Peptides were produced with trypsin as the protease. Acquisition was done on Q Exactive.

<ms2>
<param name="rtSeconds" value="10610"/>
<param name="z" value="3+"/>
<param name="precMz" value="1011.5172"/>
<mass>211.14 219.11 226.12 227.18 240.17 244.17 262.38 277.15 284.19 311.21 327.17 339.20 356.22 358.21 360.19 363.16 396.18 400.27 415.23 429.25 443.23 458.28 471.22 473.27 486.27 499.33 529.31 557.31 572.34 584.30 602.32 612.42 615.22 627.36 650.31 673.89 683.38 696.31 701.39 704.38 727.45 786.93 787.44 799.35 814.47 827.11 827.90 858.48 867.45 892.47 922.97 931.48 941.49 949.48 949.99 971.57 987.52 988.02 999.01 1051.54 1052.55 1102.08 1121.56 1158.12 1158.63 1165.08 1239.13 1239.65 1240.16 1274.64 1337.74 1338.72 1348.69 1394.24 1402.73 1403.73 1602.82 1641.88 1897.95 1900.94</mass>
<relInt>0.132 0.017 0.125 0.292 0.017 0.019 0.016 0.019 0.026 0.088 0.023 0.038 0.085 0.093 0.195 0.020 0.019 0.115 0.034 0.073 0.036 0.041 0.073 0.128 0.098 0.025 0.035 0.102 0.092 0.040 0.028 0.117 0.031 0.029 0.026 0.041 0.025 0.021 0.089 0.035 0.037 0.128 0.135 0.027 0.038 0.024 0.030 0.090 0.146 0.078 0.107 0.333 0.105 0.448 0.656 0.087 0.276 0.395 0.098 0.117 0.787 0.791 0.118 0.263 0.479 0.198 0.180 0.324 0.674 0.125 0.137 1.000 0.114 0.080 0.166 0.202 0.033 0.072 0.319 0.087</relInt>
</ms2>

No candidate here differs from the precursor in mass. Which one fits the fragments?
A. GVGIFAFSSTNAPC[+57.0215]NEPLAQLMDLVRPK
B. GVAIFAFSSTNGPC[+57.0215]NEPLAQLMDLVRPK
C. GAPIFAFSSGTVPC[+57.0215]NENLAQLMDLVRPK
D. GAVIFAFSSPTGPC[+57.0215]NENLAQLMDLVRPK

It is C, GAPIFAFSSGTVPC[+57.0215]NENLAQLMDLVRPK. Matched b and y ions: 8 for A, 8 for B, 17 for C and 9 for D.

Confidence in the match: near certain
Peak assignments:
  226.12 b3
  244.17 y2
  311.21 a4
  339.20 b4
  400.27 y3
  458.28 a5
  486.27 b5
  499.33 y4
  529.31 a6
  557.31 b6
  612.42 y5
  704.38 b7
  727.45 y6
  858.48 y7
  949.48 y16++
  949.99 y16++ 13C
  971.57 y8
  999.01 y17++
  1121.56 y20++
  1165.08 y21++
  1897.95 y16